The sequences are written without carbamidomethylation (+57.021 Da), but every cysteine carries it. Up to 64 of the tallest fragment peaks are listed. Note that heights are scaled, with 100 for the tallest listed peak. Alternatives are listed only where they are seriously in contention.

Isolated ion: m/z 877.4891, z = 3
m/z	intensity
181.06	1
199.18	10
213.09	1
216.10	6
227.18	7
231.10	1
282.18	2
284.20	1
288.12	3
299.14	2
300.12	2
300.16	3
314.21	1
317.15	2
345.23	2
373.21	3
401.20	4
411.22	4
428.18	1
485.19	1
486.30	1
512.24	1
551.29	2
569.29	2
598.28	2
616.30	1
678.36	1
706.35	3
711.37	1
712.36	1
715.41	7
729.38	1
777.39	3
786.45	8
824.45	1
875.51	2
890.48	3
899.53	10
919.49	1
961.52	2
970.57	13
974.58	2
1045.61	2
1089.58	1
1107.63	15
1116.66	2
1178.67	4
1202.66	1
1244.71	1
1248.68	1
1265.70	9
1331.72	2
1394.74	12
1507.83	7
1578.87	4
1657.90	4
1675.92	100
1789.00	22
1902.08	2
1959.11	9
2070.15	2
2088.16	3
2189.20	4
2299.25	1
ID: LLSQTEGIIPAIESAHALAGALELGR - near certain
Elemental formula: C116H196N32O37
Theoretical neutral mass: 2629.4439 Da
Intensity explained: 88%
Backbone bonds with an ion: 19 of 25
Neutral mass: 2629.445 Da
Order not shown by the fragments: G20-E23, L24-R26
Peaks accounted for: [(345.23, "y3"), (715.41, "y7"), (786.45, "y8"), (899.53, "y9"), (970.57, "y10"), (1107.63, "y11"), (1178.67, "y12"), (1265.70, "y13"), (1394.74, "y14"), (1507.83, "y15"), (1578.87, "y16"), (1675.92, "y17"), (1789.00, "y18"), (1902.08, "y19"), (1959.11, "y20"), (2088.16, "y21"), (2189.20, "y22"), (1202.66, "y24 2+"), (227.18, "b2"), (314.21, "b3"), (729.38, "b7"), (1248.68, "y13-NH3"), (1657.90, "y17-H2O"), (2070.15, "y21-H2O"), (2299.25, "y23-H2O"), (711.37, "b7-H2O"), (712.36, "b7-NH3"), (824.45, "b8-H2O"), (199.18, "a2"), (213.09, "int(TE-H2O)"), (216.10, "int(SQ)"), (231.10, "int(TE)"), (282.18, "int(IPA)"), (284.20, "int(GII)"), (288.12, "int(TEG)"), (299.14, "int(SQT-H2O)"), (300.16, "int(EGI)"), (317.15, "int(SQT)"), (401.20, "int(TEGI)"), (411.22, "int(PAIE)"), (569.29, "int(PAIESA)")]

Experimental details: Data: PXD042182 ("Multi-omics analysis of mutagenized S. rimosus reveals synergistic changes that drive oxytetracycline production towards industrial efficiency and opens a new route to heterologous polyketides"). The sample under study is from Streptomyces rimosus subsp. rimosus. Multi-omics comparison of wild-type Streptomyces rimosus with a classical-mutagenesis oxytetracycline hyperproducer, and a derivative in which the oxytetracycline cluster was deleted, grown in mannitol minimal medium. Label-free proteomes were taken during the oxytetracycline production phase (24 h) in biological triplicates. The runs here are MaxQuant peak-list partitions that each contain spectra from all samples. Conditions of this sample: material: cells. Peptides were generated by digestion with trypsin. Note that the instrument was Q Exactive HF. The peak lists were processed by MaxQuant, which moves fragments of known charge to their 1+ m/z.